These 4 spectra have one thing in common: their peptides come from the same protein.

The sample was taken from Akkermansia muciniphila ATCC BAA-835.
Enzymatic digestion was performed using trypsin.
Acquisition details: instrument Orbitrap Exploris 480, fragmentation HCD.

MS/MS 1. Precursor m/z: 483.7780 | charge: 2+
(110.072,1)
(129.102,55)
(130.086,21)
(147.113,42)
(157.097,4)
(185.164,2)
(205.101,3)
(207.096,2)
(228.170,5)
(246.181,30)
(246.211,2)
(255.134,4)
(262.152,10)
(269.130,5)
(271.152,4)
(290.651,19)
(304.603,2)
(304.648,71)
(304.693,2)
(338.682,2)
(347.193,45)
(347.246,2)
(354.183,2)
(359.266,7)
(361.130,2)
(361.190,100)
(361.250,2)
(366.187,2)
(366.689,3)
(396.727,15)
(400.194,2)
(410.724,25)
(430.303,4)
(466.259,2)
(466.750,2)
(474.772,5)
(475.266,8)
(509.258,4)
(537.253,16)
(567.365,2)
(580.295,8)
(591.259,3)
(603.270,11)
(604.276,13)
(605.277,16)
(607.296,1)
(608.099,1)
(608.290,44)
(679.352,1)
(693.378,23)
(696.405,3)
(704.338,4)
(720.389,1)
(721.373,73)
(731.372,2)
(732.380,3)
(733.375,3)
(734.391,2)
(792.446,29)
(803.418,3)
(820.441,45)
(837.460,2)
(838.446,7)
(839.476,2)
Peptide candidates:
1) GGREHALVK (99%)
Annotation:
110.072	imm(H)
129.102	y1-18
130.086	y1-17
147.113	y1
228.170	y2-18
246.181	y2
269.130	b5^2
271.152	b3
304.648	b6^2
359.266	y3
361.190	b7^2
400.194	b4
410.724	b8^2
430.303	y4
474.772	precursor-18^2
475.266	precursor-17^2
509.258	a5
537.253	b5
567.365	y5
580.295	a6
591.259	b6-17
608.290	b6
693.378	a7
696.405	y6
721.373	b7
792.446	a8
803.418	b8-17
820.441	b8

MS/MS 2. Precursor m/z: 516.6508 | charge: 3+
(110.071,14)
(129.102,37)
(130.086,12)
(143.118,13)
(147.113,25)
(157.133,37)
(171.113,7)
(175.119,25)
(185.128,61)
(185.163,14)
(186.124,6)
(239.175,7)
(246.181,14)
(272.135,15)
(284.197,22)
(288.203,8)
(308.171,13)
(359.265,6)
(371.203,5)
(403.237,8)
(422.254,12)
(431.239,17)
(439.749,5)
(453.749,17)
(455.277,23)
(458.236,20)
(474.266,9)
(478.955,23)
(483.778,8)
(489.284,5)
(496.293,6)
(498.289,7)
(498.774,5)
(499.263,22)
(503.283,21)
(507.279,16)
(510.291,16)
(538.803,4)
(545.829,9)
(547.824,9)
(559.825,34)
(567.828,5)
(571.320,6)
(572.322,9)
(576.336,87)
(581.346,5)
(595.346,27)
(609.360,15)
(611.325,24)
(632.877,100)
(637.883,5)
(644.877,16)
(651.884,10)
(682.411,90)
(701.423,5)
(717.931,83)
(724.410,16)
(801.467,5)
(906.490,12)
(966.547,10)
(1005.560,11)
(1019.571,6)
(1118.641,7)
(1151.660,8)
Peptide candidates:
1) IAVIGKGGREHALVK (99%)
Annotation:
110.071	imm(H)
129.102	y1-18
130.086	y1-17
143.118	int AV-28
147.113	y1
157.133	a2
171.113	int AV
185.128	b2
186.124	int GK
246.181	y2
284.197	b3
359.265	y3
422.254	y12^3
455.277	y13^3
478.955	y14^3
483.778	y9^2
547.824	y10^2
559.825	b11^2
567.828	y11-17^2
576.336	y11^2
595.346	b12^2
632.877	y12^2
651.884	b13^2
682.411	y13^2
701.423	b14^2
717.931	y14^2
966.547	y9
1118.641	b11
1151.660	y11

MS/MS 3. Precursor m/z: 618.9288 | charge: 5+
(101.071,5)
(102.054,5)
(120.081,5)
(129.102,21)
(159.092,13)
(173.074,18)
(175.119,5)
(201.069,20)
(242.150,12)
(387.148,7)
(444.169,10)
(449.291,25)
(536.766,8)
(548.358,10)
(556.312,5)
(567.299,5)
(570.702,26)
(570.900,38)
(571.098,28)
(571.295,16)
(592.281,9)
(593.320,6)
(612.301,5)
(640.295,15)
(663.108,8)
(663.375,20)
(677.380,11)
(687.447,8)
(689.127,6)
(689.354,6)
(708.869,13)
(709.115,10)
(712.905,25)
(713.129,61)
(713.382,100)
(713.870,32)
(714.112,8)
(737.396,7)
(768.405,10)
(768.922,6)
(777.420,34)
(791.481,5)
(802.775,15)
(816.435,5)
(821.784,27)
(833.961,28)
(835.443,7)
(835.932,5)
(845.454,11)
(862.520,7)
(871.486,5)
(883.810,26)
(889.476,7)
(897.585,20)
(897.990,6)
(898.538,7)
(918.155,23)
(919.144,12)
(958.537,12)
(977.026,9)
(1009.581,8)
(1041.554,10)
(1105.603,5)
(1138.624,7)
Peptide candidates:
1) AGIPCWGPVKESAQLEASKEFAKDFLLR (99%)
Annotation:
101.071	a2
102.054	imm(E)
120.081	imm(F)
159.092	imm(W)
175.119	y1
242.150	b3
387.148	int PCW
444.169	int PCWG
548.358	y4
556.312	y14^3
570.702	y25^5
570.900	y25^5+i
571.098	y25^5+2i
571.295	y25^5+3i
593.320	y26^5
640.295	int PCWGPV
663.375	y5
677.380	y11^2
712.905	y12^2
737.396	y19^3
768.405	y13-18^2
777.420	y13^2
791.481	y6
802.775	y21^3
821.784	y22^3
833.961	y14^2
862.520	y7
883.810	y23^3
889.476	y15-17^2
897.990	y15^2
918.155	y24^3
977.026	y17^2
1009.581	y8
1041.554	y18^2
1105.603	y19^2
1138.624	y9

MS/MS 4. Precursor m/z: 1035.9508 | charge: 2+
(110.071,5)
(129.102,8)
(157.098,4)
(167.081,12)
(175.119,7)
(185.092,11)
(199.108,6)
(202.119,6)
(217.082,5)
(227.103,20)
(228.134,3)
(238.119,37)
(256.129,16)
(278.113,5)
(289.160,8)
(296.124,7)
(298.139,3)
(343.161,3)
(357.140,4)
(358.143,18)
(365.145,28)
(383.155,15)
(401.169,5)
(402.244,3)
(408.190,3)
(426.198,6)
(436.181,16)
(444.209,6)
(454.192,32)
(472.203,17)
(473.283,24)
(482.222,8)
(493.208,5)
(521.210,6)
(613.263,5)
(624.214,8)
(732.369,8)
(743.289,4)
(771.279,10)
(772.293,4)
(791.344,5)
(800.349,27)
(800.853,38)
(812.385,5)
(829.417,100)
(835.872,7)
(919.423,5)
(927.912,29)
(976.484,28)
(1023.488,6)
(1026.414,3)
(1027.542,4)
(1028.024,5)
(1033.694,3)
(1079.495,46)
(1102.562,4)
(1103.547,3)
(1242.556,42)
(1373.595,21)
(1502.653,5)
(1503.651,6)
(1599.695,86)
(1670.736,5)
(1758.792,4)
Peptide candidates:
1) ESPSAPEMYCFPGSDAINR (99%)
Annotation:
157.098	int SP-28
167.081	int SP-18
175.119	y1
185.092	int SP
199.108	int PE-28
217.082	b2
227.103	int PE
228.134	int IN
238.119	int PSA-18
256.129	int PSA
289.160	y2
296.124	b3-18
298.139	int APE
343.161	int SPSA
357.140	int PGSD
358.143	int PEM
383.155	b4-18
401.169	b4
402.244	y3
444.209	a5
454.192	b5-18
472.203	b5
473.283	y4
482.222	int PSAPE
521.210	int PEMY
613.263	y11-17^2
624.214	int PEMYC
732.369	y7
791.344	y14-18^2
800.349	y14^2
800.853	y14^2+i
812.385	y8-17
829.417	y8
835.872	y15^2
927.912	y17^2
976.484	y9
1079.495	y10
1242.556	y11
1373.595	y12
1502.653	y13
1503.651	y13+i
1599.695	y14
1670.736	y15

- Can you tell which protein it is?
  Phosphoribosylamine--glycine ligase (purD, B2UN65).

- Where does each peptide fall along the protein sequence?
  IAVIGKGGREHALVK (3-17), GGREHALVK (9-17), ESPSAPEMYCFPGSDAINR (21-39), AGIPCWGPVKESAQLEASKEFAKDFLLR (85-112).

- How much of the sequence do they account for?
  62 out of 418 residues (15%).